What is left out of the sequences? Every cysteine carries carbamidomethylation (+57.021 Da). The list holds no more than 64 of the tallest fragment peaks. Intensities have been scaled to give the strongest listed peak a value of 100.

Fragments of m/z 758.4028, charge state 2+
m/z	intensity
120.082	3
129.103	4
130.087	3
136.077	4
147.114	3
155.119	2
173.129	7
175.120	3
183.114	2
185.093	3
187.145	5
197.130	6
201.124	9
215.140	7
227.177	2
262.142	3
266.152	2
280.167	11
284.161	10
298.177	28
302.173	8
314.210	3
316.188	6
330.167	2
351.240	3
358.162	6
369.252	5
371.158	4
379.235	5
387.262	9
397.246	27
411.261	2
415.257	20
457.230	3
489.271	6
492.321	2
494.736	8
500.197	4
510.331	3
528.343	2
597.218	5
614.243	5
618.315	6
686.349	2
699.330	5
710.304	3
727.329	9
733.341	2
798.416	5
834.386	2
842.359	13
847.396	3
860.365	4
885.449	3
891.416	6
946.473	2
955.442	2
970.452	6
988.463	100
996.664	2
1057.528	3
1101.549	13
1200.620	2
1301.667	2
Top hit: ITTVIPGTDENIDK
Assignment confidence: almost certain
Could also be: n/a
Mods: none
Error: +5.4 ppm
Share of listed intensity explained: 73%
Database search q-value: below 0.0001
Order not fixed by the main ion series: I1-T2, N11-I12
Assignments: 147.11 = y1+ | 262.14 = y2+ | 489.27 = y4+ | 618.32 = y5+ | 733.34 = y6+ | 834.39 = y7+ | 891.42 = y8+ | 988.46 = y9+ | 494.74 = y9++ | 1101.55 = y10+ | 1200.62 = y11+ | 1301.67 = y12+ | 215.14 = b2+ | 316.19 = b3+ | 415.26 = b4+ | 528.34 = b5+ | 129.10 = y1-H2O+ | 130.09 = y1-NH3+ | 970.45 = y9-H2O+ | 197.13 = b2-H2O+ | 298.18 = b3-H2O+ | 397.25 = b4-H2O+ | 510.33 = b5-H2O+ | 187.15 = a2+ | 387.26 = a4+ | 173.13 = internal TV-CO | 183.11 = internal TV-H2O | 201.12 = internal TV | 284.16 = internal TTV-H2O | 302.17 = internal TTV | 314.21 = internal TVI | 371.16 = internal PGTD | 411.26 = internal TVIP | 614.24 = internal PGTDEN

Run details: The biological material was derived from Arabidopsis thaliana. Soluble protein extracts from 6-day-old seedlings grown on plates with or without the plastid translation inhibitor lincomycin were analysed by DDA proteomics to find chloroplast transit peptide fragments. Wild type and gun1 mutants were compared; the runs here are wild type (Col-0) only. The sample: strain: Col-0; genotype: wild type; material: seedlings (cotyledons); treatment: none (no lincomycin); time: 6 days after sowing; extract: soluble protein fraction. Digestion enzyme: trypsin. Measured on Q Exactive.